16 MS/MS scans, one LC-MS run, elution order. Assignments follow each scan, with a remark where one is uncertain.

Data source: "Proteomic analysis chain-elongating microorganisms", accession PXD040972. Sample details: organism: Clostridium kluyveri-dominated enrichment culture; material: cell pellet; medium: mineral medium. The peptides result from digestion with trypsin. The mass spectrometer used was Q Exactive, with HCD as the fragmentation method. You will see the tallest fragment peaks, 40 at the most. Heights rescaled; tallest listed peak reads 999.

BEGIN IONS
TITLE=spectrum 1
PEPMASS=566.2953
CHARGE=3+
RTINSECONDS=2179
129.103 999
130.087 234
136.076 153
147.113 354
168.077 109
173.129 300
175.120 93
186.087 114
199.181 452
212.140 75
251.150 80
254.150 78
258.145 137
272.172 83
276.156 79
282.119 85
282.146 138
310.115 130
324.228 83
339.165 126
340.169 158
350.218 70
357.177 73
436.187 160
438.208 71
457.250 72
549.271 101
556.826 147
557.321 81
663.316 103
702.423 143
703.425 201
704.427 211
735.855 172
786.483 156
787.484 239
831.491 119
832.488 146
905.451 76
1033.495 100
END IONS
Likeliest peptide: IIN[Deamidated]GHKQEINLC[Carbamidomethyl]EK (fairly high, 90%)
Molecular formula: C72H121N21O24S; Error: +1.6 ppm; Cleavages seen: 7 of 13; Measured neutral mass: 1695.864 Da; Order not shown by the fragments: N3-K6, Q7-I9
Assignments:
129.103: y1-H2O
130.087: y1-NH3
147.113: y1
199.181: a2
258.145: y2-H2O
276.156: y2
310.115: int. N[Deamidated]GH
339.165: int. EIN-H2O
357.177: int. EIN
436.187: y3
438.208: int. N[Deamidated]GHK
549.271: y4
663.316: y5
735.855: y12(2+)
1033.495: y8

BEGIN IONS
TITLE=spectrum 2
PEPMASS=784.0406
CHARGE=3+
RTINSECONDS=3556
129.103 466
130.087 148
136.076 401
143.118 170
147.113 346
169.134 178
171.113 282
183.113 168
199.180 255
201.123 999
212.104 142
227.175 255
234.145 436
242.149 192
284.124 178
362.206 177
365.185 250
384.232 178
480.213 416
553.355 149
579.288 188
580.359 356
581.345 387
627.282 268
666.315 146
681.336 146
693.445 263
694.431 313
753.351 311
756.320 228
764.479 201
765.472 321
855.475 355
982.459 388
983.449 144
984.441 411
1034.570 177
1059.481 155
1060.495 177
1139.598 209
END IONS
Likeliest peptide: NRIPVIAGTGN[Deamidated]NC[Carbamidomethyl]TQSSVDMSK (low, 45%); else NRIPVIAGTGNN[Deamidated]C[Carbamidomethyl]TQSSVDMSK (low, 40%); else N[Deamidated]RIPVIAGTGNNC[Carbamidomethyl]TQSSVDMSK (very low, 5%)
The doubt is over which residue is modified.
Measured neutral mass: 2349.100 Da
Assignments for the leading candidate:
129.103: y1-H2O
130.087: y1-NH3
147.113: y1
234.145: y2
242.149: int. IAG
365.185: y3
384.232: b3
480.213: y4
579.288: y5
580.359: b5
666.315: y6
693.445: b6
753.351: y7
756.320: y14-H2O(2+)
764.479: b7
982.459: y9

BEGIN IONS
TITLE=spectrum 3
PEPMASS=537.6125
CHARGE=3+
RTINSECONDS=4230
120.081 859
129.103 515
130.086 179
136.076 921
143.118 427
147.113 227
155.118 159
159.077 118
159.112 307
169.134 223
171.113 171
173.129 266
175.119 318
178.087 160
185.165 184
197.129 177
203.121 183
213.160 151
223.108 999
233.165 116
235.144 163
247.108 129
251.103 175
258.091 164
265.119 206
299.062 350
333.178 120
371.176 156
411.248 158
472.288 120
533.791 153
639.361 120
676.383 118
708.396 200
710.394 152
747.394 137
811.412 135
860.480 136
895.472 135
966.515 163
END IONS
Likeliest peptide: SYKYPC[Carbamidomethyl]LILHGEK via the M+3 peak (low, 50%)
Measured neutral mass: 1609.816 Da (M+3 peak)
Assignments:
129.103: y1-H2O
130.086: y1-NH3
136.076: imm Y
147.113: y1
223.108: a2
251.103: b2
333.178: y3
371.176: int. PC[Carbamidomethyl]L
533.791: y9(2+)

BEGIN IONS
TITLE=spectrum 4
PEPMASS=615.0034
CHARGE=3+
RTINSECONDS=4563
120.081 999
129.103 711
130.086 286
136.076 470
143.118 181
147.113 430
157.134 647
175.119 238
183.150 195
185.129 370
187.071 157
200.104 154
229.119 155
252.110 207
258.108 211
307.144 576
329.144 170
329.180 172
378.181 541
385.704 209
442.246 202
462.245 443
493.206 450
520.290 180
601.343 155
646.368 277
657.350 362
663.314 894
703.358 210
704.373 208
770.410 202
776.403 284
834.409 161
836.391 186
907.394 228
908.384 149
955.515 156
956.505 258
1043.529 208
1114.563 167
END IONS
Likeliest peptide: LAPLHNPPNIIGIN[Deamidated]AC[Carbamidomethyl]K (high, 99%)
Molecular formula: C82H135N23O23S; Error: +3.4 ppm; Cleavages seen: 8 of 16; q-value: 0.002; Measured neutral mass: 1841.988 Da; Order not shown by the fragments: L1-A2, P3-N6, P7-I10, G12-I13
Assignments:
129.103: y1-H2O
130.086: y1-NH3
147.113: y1
157.134: a2
185.129: b2
307.144: y2
378.181: y3
462.245: int. PLHN
493.206: y4
646.368: b6
663.314: y6
776.403: y7

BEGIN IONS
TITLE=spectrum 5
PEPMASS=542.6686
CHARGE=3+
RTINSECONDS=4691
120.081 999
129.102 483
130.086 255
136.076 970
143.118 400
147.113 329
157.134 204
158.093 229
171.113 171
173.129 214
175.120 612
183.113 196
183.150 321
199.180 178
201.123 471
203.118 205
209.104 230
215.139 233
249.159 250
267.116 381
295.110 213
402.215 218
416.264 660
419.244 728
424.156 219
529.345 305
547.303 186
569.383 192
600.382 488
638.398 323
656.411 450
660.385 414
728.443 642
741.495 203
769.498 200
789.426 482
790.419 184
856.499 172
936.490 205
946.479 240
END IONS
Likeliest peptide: RVLLSSLQGAAIVAAR via the M+1 peak (high, 99%)
Molecular formula: C71H129N23O20; Cleavages seen: 8 of 15; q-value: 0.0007; Measured neutral mass: 1624.984 Da (M+1 peak); Order not shown by the fragments: R1-S5, G9-A10, V13-A15
Assignments:
120.081: b2-NH3(2+)
158.093: y1-NH3
175.120: y1
416.264: y4
529.345: y5
569.383: b5
600.382: y6
638.398: b6-H2O
656.411: b6
728.443: y8
741.495: a7
769.498: b7
856.499: y9

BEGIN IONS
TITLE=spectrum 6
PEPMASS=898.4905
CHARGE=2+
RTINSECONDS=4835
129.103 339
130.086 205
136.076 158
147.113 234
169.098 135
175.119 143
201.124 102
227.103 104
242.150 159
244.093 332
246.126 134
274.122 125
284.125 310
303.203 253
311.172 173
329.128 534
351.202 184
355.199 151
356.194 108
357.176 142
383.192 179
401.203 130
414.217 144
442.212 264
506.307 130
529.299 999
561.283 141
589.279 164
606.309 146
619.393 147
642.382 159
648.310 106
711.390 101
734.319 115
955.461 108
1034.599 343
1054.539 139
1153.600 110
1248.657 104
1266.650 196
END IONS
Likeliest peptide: ENIQYLHGVVIPEGVK via the M+1 peak (high, 99%)
Molecular formula: C82H131N21O24; Cleavages seen: 9 of 15; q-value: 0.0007; Measured neutral mass: 1794.966 Da (M+1 peak); Order not shown by the fragments: E1-N2, Q4-L6, H7-G8, P12-E13, G14-V15
Assignments:
129.103: y1-H2O
130.086: y1-NH3
136.076: imm Y
147.113: y1
227.103: int. PE
242.150: int. IQ
244.093: b2
284.125: int. PEG
303.203: y3
356.194: int. NIQ
357.176: b3
383.192: int. PEGV
529.299: y5
642.382: y6
711.390: y13-NH3(2+)
955.461: b8
1034.599: y10
1054.539: b9
1153.600: b10

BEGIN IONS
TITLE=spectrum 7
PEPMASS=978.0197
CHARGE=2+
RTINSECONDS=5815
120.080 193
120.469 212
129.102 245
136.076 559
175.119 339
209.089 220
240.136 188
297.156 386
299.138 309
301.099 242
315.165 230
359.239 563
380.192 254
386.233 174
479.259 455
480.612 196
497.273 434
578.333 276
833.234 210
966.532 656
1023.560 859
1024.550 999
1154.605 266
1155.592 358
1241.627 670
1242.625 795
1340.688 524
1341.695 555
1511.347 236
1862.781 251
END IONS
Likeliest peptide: VGGTVTVVSMGPPQAVDALR via the M+1 peak (very low, 35%); else VGGTVTVVSMGPPQ[Deamidated]AVDALR (very low, 20%)
A deamidated peptide is hard to tell from a heavier isotope of the unmodified one.
Measured neutral mass: 1954.025 Da (M+1 peak)
Assignments for the leading candidate:
129.102: a2
175.119: y1
297.156: b4-H2O
315.165: b4
359.239: y3
380.192: int. GPPQ
497.273: b6-H2O
966.532: y9
1023.560: y10
1154.605: y11
1241.627: y12
1242.625: y12 iso1
1340.688: y13
1341.695: y13 iso1

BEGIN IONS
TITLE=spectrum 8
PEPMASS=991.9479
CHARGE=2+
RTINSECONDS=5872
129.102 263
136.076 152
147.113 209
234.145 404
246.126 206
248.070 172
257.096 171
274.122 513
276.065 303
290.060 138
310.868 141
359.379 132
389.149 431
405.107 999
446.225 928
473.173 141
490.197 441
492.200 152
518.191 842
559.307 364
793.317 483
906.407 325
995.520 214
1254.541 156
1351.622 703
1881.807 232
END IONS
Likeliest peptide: IC[Carbamidomethyl]DEIPFSC[Carbamidomethyl]SVDIPDSK via the M+1 peak (high, 99%)
Molecular formula: C84H132N20O31S2; Cleavages seen: 8 of 16; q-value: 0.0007; Measured neutral mass: 1981.881 Da (M+1 peak); Order not shown by the fragments: I1-C2, P6-D12, P14-D15
Assignments:
129.102: y1-H2O
147.113: y1
234.145: y2
246.126: a2
248.070: int. SC[Carbamidomethyl]
274.122: b2
276.065: int. C[Carbamidomethyl]D
389.149: b3
405.107: int. C[Carbamidomethyl]DE
446.225: y4
490.197: a4
518.191: b4
559.307: y5
1351.622: y12

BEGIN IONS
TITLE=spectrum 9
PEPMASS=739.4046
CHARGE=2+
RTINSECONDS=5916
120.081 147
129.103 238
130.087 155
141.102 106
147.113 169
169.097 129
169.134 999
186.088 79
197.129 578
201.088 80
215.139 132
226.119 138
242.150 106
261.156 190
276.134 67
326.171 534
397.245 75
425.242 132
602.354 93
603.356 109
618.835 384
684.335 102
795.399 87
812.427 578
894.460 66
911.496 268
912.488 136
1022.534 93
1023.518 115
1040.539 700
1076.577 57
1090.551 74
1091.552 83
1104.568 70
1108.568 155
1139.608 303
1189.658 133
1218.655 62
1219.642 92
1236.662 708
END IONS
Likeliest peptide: no reliable match
Measured neutral mass: 1476.795 Da

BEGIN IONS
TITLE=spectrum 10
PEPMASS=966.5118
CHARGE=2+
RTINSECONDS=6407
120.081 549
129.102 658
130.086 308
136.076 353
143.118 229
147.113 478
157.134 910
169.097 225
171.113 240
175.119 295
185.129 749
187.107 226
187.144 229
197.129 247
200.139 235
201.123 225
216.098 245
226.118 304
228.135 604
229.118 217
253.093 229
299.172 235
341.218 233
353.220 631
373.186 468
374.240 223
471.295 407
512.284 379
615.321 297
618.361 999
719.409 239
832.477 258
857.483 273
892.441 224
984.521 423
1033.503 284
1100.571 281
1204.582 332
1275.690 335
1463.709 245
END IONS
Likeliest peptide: LNEEGINTDILTPFQVK via the M+1 peak (fairly high, 90%)
Molecular formula: C86H139N21O29; Cleavages seen: 6 of 16; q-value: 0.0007; Measured neutral mass: 1931.009 Da (M+1 peak); Order not shown by the fragments: L1-N2, E3-I6, N7-L11, P13-F14, Q15-V16
Assignments:
120.081: imm F
129.102: y1-H2O
130.086: y1-NH3
147.113: y1
200.139: a2
228.135: b2
373.186: int. PFQ
374.240: y3
618.361: y5
719.409: y6
1275.690: y11

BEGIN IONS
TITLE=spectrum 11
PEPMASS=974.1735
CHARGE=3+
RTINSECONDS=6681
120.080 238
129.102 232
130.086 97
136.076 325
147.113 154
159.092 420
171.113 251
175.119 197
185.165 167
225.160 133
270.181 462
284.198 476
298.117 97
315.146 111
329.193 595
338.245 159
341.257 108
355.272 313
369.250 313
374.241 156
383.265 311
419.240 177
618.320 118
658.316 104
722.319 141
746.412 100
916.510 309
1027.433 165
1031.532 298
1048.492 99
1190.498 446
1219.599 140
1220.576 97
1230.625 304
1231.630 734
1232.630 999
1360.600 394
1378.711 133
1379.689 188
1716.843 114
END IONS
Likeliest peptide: IGLVVPSYM[Oxidation]NINSIEELN[Deamidated]GIKDELGGK via the M+1 peak (fairly high, 90%)
Molecular formula: C128H211N31O44S; Cleavages seen: 10 of 26; Measured neutral mass: 2919.499 Da (M+1 peak); Order not shown by the fragments: I1-G2, P6-I11, N12-L17, G19-I20, K21-E23, L24-G26
Assignments:
129.102: y1-H2O
130.086: y1-NH3
136.076: imm Y
147.113: y1
171.113: b2
270.181: int. GLV
284.198: b3
355.272: a4
369.250: int. GLVV
374.241: y4
383.265: b4
722.319: int. PSYM[Oxidation]NI
746.412: y7
916.510: y9
1031.532: y10
1219.599: y22(2+)
1716.843: y16

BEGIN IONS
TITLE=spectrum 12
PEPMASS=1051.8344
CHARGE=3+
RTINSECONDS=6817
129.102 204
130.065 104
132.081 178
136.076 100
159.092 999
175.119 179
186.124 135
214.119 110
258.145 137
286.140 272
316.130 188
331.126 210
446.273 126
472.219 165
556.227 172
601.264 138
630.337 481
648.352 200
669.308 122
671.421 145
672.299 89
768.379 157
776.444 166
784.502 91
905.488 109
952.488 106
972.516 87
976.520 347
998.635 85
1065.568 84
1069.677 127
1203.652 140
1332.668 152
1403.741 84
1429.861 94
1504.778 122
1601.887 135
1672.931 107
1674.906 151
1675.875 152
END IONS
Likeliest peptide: DGLWEAFNNYHMGITAENIAEKW[Oxidation]GITR via the M+1 peak (fairly high, 95%)
Molecular formula: C141H206N38O43S; Cleavages seen: 13 of 26; Measured neutral mass: 3152.481 Da (M+1 peak); Order not shown by the fragments: D1-L3, F7-I14, A16-E17, N18-I19, G24-T26
Assignments:
136.076: imm Y
159.092: imm W
175.119: y1
186.124: y3-H2O(2+)
258.145: a3
286.140: b3
316.130: int. WE
446.273: y4
472.219: b4
601.264: b5
630.337: y5-H2O
648.352: y5
672.299: b6
776.444: y6
905.488: y7
976.520: y8
1203.652: y10
1403.741: y12
1504.778: y13

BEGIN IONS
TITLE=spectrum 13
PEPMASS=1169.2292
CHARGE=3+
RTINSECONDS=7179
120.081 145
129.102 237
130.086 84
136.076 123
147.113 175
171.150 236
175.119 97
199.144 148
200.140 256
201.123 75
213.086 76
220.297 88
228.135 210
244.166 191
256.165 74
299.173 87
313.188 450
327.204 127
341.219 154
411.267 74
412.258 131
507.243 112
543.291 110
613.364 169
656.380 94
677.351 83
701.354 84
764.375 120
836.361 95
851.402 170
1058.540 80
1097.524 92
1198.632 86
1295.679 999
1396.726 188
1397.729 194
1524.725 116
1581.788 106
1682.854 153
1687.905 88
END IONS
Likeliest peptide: VVNIGSFTEVTSENSSSIKDAMEQVSSAVSDSAK via the M+2 peak (low, 55%)
Measured neutral mass: 3504.666 Da (M+2 peak)
Assignments:
120.081: imm F
129.102: y1-H2O
130.086: y1-NH3
147.113: y1
171.150: a2
199.144: b2
200.140: y2-H2O
201.123: y2-NH3
313.188: b3
327.204: int. VNI
507.243: y5
677.351: y7
764.375: y8
851.402: y9

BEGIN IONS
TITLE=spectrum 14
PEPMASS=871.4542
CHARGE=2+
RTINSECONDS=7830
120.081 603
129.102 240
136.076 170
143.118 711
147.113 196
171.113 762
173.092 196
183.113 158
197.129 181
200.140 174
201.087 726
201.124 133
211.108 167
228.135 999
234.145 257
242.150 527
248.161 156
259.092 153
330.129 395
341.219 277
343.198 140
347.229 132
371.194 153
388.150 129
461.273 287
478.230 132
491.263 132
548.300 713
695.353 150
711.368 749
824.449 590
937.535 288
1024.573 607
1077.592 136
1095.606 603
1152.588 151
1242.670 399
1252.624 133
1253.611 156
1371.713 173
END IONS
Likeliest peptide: INLFTIDDLFGGWTK via the M+2 peak (high, 99%)
Molecular formula: C83H122N18O23; Cleavages seen: 7 of 14; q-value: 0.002; Measured neutral mass: 1740.894 Da (M+2 peak); Order not shown by the fragments: I1-N2, T5-L9, F10-G11, G12-W13
Assignments:
120.081: imm F
129.102: y1-H2O
147.113: y1
200.140: a2
211.108: b2-NH3
228.135: b2
248.161: y2
341.219: b3
491.263: y4
695.353: y6
1252.624: y11

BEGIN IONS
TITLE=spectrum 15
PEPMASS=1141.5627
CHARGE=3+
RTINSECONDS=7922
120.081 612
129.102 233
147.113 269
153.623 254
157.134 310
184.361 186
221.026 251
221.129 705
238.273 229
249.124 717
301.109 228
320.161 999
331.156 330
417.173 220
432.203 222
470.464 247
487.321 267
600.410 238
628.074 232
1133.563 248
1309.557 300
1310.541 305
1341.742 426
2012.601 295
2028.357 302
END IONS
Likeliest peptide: TFALETQDENAKNDFENIAQNLDEALQVLK via the M+1 peak (low, 45%)
Measured neutral mass: 3421.666 Da (M+1 peak)
Assignments:
120.081: imm F
129.102: y1-H2O
147.113: y1
221.129: a2
249.124: b2
320.161: b3
487.321: y4
600.410: y5
1341.742: y12

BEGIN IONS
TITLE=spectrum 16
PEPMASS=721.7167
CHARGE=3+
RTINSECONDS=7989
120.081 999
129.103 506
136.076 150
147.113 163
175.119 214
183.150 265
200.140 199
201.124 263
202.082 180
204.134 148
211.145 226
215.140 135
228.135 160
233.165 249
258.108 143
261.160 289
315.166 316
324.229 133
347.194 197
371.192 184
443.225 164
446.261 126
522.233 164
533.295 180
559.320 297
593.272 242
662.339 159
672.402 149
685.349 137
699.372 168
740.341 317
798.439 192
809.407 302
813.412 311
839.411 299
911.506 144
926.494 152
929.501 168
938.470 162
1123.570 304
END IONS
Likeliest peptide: DIKNDINIISNLFESVAEK via the M+1 peak (high, 99%)
Molecular formula: C95H156N24O33; Cleavages seen: 10 of 18; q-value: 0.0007; Measured neutral mass: 2162.128 Da (M+1 peak); Order not shown by the fragments: D1-I6, S10-L12, A17-E18
Assignments:
120.081: imm F
129.103: y1-H2O
147.113: y1
201.124: a2
315.166: int. ISN
347.194: y3
446.261: y4
533.295: y5
662.339: y6
699.372: b6
809.407: y7
813.412: b7
926.494: b8
1123.570: y10